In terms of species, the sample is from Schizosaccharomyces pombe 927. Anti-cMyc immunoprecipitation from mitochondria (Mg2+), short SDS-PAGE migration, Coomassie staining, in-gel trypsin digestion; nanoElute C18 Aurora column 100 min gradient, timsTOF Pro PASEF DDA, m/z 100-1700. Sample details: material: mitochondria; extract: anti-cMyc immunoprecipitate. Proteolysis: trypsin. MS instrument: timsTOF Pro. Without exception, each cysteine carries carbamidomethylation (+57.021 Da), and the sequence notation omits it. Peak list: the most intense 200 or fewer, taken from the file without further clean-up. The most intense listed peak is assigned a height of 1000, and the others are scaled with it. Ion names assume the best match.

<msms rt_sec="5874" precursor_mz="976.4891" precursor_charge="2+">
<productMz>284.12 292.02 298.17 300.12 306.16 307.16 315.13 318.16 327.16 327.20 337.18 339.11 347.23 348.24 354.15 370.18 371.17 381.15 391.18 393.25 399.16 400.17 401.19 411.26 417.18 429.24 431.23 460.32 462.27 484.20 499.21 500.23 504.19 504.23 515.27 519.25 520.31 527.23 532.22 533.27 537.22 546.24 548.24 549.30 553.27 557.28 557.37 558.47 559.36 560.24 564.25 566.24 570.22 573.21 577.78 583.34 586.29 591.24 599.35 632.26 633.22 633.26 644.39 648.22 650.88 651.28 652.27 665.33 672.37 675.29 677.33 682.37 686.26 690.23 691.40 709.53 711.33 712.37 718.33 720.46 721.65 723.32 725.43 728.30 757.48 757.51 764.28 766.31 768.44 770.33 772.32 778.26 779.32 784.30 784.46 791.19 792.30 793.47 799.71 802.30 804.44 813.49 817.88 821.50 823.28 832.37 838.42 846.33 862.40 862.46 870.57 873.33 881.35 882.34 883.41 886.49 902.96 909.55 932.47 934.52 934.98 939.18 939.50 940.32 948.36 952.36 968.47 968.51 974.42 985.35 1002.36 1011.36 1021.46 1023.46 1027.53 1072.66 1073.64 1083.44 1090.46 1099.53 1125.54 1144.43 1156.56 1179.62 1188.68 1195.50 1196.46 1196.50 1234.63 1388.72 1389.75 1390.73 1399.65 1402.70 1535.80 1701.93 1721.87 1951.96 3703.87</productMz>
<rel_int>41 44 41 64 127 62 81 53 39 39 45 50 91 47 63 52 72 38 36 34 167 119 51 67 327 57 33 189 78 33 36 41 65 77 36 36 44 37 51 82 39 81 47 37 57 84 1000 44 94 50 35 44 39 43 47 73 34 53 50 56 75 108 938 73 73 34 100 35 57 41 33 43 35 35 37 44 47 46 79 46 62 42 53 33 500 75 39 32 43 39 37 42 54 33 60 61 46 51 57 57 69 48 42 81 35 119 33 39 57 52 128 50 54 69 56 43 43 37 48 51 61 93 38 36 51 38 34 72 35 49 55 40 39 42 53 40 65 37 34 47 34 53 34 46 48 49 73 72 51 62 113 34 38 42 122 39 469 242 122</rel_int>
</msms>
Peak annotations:
* 347.23 = y3 +SIK
* 460.32 = y4 +L
* 557.37 = y5 +P
* 644.39 = y6 +S
* 757.48 = y7 +L
* 870.57 = y8 +I
* 1388.72 = y13
* 1535.80 = y14 +F
* 1721.87 = y15 +W
* 417.18 = b3 +ETW
* 564.25 = b4 +F
* 651.28 = b5 +S
* 766.31 = b6 +D
* 881.35 = b7 +D
* 1195.50 = b10 +SNI
* 902.96 = y16-H2O(2+)
* 399.16 = b3-H2O
* 546.24 = b4-H2O
* 633.26 = b5-H2O
* 1951.96 = p
* 298.17 = internal LSP
* 411.26 = internal ILSP
* 1196.50 = b10 M+1
Peptide candidates:
1. ETWFSDDSNILSPLSIK (near certain)
Chemical formula: C88H134N20O30 | Monoisotopic mass: 1950.9575 Da | Taxon: Schizosaccharomyces pombe | Observed mass: 1950.964 Da | Residues whose order the peaks leave open: E1-T2, S8-N9, S15-K17